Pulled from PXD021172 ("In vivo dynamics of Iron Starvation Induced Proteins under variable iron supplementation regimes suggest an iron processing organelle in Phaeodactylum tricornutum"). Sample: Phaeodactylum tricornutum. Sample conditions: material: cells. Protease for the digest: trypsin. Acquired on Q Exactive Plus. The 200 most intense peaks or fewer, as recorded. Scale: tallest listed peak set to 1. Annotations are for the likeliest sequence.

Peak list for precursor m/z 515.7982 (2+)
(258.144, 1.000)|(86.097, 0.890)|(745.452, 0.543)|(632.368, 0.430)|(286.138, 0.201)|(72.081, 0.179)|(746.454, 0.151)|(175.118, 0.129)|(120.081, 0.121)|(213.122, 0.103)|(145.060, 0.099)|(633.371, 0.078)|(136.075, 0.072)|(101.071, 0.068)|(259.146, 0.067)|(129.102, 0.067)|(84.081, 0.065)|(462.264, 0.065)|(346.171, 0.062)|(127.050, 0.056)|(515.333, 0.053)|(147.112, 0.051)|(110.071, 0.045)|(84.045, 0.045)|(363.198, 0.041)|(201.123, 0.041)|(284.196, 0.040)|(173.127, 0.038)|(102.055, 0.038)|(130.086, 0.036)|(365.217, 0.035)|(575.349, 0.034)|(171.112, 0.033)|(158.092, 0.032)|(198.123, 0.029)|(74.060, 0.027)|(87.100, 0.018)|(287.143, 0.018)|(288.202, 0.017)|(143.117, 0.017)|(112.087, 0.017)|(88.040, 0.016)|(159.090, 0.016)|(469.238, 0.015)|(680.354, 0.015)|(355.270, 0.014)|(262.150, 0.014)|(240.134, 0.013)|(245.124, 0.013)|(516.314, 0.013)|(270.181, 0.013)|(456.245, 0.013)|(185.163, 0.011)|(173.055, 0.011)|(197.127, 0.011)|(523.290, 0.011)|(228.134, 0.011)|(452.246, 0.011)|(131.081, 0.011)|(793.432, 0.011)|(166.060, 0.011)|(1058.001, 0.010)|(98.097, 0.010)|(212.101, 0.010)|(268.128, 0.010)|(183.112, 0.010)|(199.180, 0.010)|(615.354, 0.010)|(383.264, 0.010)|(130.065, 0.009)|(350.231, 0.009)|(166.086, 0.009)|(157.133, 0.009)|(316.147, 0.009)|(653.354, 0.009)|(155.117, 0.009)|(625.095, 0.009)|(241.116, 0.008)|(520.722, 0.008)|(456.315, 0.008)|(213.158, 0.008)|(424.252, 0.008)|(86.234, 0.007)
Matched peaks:
y1 +R 175.118
y2 +S 262.150
y3 +T 363.198
y4 +V 462.264
y5 +L 575.349
y6 +G 632.368
y7 +I 745.452
b1 +[Carbamidomethyl]-D 173.055
b2 +I 286.138
b4 +IG 456.245
y1-NH3 158.092
y2-NH3 245.124
y3-NH3 346.171
b2-H2O 268.128
a1 145.060
a2 258.144
int. IG-CO 143.117
int. IG 171.112
int. VT-CO 173.127
int. VT-H2O 183.112
int. LV-CO 185.163
int. VT 201.123
int. LV 213.158
int. GLV 270.181
int. IIG 284.196
int. IGLV 383.264
immonium V 72.081
immonium T 74.060
immonium L/I 86.097
immonium D 88.040
immonium R-NH3 112.087
immonium L/I isotope 87.100
a2 isotope 259.146
b2 isotope 287.143
y6 isotope 633.371
y7 isotope 746.454
Candidates:
* [Carbamidomethyl]-DIIGLVTSR - 65%
* D[Carbamidomethyl]IIGLVTSR - 25%
Protein match: Delta-1-pyrroline-5-carboxylate synthase (P5CS, B7GBH2)
Protein positions: 487-495
Precursor neutral mass: 1029.582 Da